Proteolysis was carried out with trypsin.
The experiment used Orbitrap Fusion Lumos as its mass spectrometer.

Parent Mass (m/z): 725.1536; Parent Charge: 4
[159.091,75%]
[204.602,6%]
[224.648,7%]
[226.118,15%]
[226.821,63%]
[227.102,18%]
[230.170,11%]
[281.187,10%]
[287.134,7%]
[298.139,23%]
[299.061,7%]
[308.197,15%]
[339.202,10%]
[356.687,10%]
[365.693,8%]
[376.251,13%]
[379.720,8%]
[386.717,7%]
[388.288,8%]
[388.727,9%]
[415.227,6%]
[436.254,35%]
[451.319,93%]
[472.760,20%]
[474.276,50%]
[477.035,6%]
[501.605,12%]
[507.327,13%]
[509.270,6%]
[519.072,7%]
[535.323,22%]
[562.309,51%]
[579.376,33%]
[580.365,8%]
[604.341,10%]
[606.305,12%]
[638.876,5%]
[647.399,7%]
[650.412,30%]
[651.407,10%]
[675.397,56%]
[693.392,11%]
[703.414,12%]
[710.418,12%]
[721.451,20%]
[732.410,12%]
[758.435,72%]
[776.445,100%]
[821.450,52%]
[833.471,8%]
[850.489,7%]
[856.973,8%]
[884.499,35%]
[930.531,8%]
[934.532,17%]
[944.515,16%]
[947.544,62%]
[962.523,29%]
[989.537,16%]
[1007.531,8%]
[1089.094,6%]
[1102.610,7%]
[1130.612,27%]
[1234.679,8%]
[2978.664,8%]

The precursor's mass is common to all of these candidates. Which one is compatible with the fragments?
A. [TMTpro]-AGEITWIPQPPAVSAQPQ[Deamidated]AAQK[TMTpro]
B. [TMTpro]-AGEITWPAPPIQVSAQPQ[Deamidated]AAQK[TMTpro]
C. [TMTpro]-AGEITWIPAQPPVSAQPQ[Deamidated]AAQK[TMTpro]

B, that is, [TMTpro]-AGEITWPAPPIQVSAQPQ[Deamidated]AAQK[TMTpro]. The b and y ion matches total 12 for A, 14 for B and 12 for C.

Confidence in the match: 99%
Fragment assignments:
* 451.319 = y1+
* 579.376 = y2+
* 650.412 = y3+
* 721.451 = y4+
* 850.489 = y5+
* 947.544 = y6+
* 474.276 = y6++
* 884.499 = y14++
* 376.251 = b1+
* 562.309 = b3+
* 675.397 = b4+
* 776.445 = b5+
* 962.523 = b6+
* 1130.612 = b8+
* 833.471 = y5-NH3+
* 758.435 = b5-H2O+
* 944.515 = b6-H2O+
* 647.399 = a4+
* 934.532 = a6+
* 226.118 = QP internal
* 227.102 = PQ[Deamidated] internal
* 287.134 = SAQ internal
* 298.139 = PQ[Deamidated]A internal
* 308.197 = PPI internal
* 339.202 = PIQ internal
* 436.254 = PPIQ internal
* 535.323 = PPIQV internal
* 604.341 = PAPPIQ internal
* 159.091 = immonium W